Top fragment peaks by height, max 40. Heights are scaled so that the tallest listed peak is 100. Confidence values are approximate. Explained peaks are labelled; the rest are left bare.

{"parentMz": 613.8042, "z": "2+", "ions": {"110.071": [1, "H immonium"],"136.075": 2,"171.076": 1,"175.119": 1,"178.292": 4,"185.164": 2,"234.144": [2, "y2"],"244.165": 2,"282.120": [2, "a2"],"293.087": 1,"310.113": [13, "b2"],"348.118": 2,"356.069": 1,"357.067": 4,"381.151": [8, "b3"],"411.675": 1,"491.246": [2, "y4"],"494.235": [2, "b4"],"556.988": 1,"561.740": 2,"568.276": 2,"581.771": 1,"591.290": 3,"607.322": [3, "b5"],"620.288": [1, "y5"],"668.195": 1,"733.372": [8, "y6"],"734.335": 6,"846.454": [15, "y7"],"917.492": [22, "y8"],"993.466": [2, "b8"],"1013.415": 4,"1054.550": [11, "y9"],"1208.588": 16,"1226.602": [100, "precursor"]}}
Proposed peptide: [Carbamidomethyl]-DHALLEEQSK
Conf.: 0.65
Next best: D[Carbamidomethyl]HALLEEQSK (0.15); DH[Carbamidomethyl]ALLEEQSK (0.10)
The fragments leave the site open.
Source protein: Alpha-actinin-4 (Actn4, P57780)
Precursor neutral mass: 1225.594 Da

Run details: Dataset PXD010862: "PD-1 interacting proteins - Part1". The sample material stems from Mus musculus. Short-term expanded CD4+ T cells were lysed in n-dodecyl-β-maltoside buffer. Affinity purification was on Strep-Tactin beads with D-biotin elution, then tryptic digestion. Analysis was on an Orbitrap Fusion Lumos using DDA HCD for the spectral library and SWATH-MS for quantification. Recorded for this sample: material: CD4+ effector T cells; extract: Strep-Tactin affinity purification of PD-1 complexes. Proteins were digested with trypsin. The measurements were made on Orbitrap Fusion Lumos. Processing: isotope clusters collapsed and converted to charge 1; other peaks left as measured.